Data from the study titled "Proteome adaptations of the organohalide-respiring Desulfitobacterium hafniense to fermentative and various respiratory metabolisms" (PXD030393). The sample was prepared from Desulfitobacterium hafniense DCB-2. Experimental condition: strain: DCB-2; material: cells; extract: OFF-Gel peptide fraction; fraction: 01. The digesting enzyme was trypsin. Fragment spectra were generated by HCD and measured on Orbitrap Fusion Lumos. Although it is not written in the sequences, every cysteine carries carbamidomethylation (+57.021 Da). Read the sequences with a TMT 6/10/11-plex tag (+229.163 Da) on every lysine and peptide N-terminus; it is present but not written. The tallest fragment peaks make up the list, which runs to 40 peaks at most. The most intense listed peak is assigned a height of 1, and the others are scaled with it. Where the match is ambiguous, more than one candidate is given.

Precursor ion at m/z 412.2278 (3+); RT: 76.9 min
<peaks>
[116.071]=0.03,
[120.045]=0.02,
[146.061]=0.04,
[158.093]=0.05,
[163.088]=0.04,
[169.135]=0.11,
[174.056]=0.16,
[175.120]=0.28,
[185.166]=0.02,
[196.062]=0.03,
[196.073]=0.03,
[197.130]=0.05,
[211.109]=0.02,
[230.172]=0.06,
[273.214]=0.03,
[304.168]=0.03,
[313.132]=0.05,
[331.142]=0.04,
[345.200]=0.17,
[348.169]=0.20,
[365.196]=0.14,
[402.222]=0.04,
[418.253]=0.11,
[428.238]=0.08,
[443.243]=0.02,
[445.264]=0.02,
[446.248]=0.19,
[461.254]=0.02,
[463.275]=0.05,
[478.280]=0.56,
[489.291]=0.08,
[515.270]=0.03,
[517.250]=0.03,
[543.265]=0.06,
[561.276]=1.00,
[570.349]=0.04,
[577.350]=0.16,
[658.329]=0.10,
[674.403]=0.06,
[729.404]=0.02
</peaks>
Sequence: DTDPVIW[+3.9949]R
Estimated probability: 0.90
Other contenders: none in contention
Modified residues: oxidation to kynurenine on W7
Molecular formula: C52[13C]4H88N13[15N]O17
Monoisotopic mass: 1233.6556 Da
Matched intensity: 80%
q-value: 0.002
Neutral mass: 1233.662 Da
Order taken from the database: none
Fragment ions:
mz,ion
561.276,b3
478.280,y3
175.120,y1
348.169,y2-NH3
446.248,b2
345.200,b1
577.350,y4
365.196,y2
169.135,PV-CO internal
418.253,a2
658.329,b4
428.238,b2-H2O
230.172,whole tag
543.265,b3-H2O
674.403,y5
158.093,y1-NH3
197.130,PV internal
304.168,IW[+3.9949] internal
461.254,y3-NH3